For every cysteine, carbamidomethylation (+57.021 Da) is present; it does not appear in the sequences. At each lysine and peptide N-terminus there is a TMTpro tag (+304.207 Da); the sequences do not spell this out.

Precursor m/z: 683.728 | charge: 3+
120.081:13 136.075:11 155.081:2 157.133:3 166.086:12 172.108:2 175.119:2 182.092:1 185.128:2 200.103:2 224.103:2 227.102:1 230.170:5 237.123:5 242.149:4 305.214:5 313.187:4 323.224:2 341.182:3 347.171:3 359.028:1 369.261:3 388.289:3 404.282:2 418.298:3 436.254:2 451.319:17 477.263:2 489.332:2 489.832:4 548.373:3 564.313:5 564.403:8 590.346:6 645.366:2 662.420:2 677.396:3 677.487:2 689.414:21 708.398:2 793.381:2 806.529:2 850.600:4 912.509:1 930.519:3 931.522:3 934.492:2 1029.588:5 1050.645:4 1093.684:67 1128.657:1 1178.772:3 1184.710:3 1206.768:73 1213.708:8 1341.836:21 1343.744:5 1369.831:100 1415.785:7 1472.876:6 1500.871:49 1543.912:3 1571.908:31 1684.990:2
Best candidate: KLQDLYMALQAF
Conf.: confident
Modified residues: only the fixed ones
Elemental formula: C83[13C]14H155N17[15N]4O24S
Calculated mass: 2048.1626 Da
Explained intensity: 74%
Backbone bonds with an ion: 11 of 11
Organism: Mus musculus
Termini: one end was not made by the enzyme
Residues whose order the peaks leave open: none
Peak labels:
- imm F, 120.081
- imm Y, 136.075
- int AL-CO, 157.133
- y1, 166.086
- int QA-CO, 172.108
- int AL, 185.128
- int QA, 200.103
- y2, 237.123
- int LQ, 242.149
- intact tag, 305.214
- int ALQ, 313.187
- y3-H2O, 347.171
- b1(2+), 369.261
- b3(2+), 489.832
- b2, 850.600
- b4, 1093.684
- a5, 1178.772
- b5, 1206.768
- a6, 1341.836
- b6, 1369.831
- a7, 1472.876
- b7, 1500.871
- a8, 1543.912
- b8, 1571.908
- b9, 1684.990

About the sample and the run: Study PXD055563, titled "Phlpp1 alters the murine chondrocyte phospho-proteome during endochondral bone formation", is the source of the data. In terms of species, the sample is from Mus musculus. The protease used was trypsin. The mass spectrometer used for acquisition was Orbitrap Fusion Lumos.